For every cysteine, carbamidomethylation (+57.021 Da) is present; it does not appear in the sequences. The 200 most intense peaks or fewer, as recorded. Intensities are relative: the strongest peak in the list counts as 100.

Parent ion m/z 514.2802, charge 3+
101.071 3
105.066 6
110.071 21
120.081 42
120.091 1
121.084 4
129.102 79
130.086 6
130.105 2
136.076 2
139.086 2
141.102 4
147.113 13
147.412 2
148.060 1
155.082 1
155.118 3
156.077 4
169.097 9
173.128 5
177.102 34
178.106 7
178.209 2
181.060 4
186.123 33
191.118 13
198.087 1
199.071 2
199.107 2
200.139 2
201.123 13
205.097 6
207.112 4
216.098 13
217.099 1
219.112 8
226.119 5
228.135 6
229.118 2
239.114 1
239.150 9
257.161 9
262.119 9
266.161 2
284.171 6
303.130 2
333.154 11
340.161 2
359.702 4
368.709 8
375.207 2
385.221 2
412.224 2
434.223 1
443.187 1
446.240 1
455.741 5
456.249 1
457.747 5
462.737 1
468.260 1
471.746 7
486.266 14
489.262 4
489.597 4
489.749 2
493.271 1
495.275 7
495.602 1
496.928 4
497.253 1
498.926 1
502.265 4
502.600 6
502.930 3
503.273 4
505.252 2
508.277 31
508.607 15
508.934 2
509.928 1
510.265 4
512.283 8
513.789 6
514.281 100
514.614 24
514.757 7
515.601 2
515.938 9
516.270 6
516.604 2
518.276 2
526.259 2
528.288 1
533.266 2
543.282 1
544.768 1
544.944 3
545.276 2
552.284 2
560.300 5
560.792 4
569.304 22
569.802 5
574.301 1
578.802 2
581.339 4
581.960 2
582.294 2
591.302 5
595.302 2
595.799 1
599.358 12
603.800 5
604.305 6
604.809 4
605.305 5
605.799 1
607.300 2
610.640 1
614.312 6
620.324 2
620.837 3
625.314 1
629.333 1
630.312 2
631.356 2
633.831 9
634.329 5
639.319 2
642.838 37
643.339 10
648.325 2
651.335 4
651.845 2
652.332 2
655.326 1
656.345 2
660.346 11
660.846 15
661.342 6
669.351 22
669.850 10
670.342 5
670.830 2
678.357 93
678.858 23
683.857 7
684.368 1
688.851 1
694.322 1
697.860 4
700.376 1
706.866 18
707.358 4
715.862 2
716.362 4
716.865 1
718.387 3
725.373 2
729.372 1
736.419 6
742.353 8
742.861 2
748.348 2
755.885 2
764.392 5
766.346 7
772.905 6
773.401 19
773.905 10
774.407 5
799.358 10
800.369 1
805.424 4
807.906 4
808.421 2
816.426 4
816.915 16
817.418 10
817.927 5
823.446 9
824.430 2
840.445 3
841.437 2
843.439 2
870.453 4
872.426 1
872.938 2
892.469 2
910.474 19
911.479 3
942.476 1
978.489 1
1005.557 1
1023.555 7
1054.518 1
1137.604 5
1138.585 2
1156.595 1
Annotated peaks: imm. H 110.071; b(3)-H2O^2 120.081; y(1)-H2O 129.102; y(1)-NH3 130.086; y(1)-H2O isotope 130.105; y(1) 147.113; b(2)-NH3 169.097; internal IS-CO 173.128; b(2) 186.123; internal AF-CO 191.118; internal KA 200.139; internal IS 201.123; internal AF 219.112; internal NI 228.135; internal TH 239.114; b(3)-H2O 239.150; b(3) 257.161; internal FN 262.119; y(2)-H2O 266.161; y(2) 284.171; internal AFN 333.154; internal TTH 340.161; b(7)^2 359.702; y(6)^2 368.709; internal FNI 375.207; y(3) 385.221; y(7)^2 412.224; internal AFNI 446.240; y(8)^2 455.741; y(8)^2 isotope 456.249; b(9)-H2O^2 462.737; y(4)-H2O 468.260; b(9)^2 471.746; y(4) 486.266; y(13)^3 495.275; y(13)^3 isotope 495.602; y(9)-H2O^2 503.273; precursor-H2O^3 508.277; precursor-H2O^3 isotope 508.607; precursor-H2O^3 2nd isotope 508.934; y(9)^2 512.283; precursor^3 514.281; precursor^3 isotope 514.614; b(5) 518.276; b(10)^2 528.288; y(10)-H2O^2 560.300; y(10)-NH3^2 560.792; y(10)^2 569.304; y(10)^2 isotope 569.802; b(11)^2 578.802; y(5)-H2O 581.339; y(5) 599.358; b(12)-H2O^2 620.324; b(12)^2 629.333; b(6) 631.356; y(11)-H2O^2 633.831; y(11)-H2O^2 isotope 634.329; y(11)^2 642.838; y(11)^2 isotope 643.339; y(12)-H2O^2 669.351; y(12)-H2O^2 isotope 669.850; y(12)-H2O^2 2nd isotope 670.342; y(12)^2 678.357; y(12)^2 isotope 678.858; b(13)-H2O^2 688.851; b(13)^2 697.860; b(7)-H2O 700.376; b(7) 718.387; y(6) 736.419; b(8) 805.424; y(7) 823.446; y(8)-H2O 892.469; y(8) 910.474; y(8) isotope 911.479; b(9) 942.476; y(9)-H2O 1005.557; y(9) 1023.555; y(10) 1137.604
Best hit: GKAFNISSHLTTHK (50%); or GKAFNLSSHLTTHK (50%)
Leucine and isoleucine cannot be told apart here.

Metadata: Experimental condition: run type: standard; material: synthetic tryptic peptide pool. The fragmentation method was HCD, and the measurements were made on Orbitrap Fusion ETD. Material: synthetic peptides.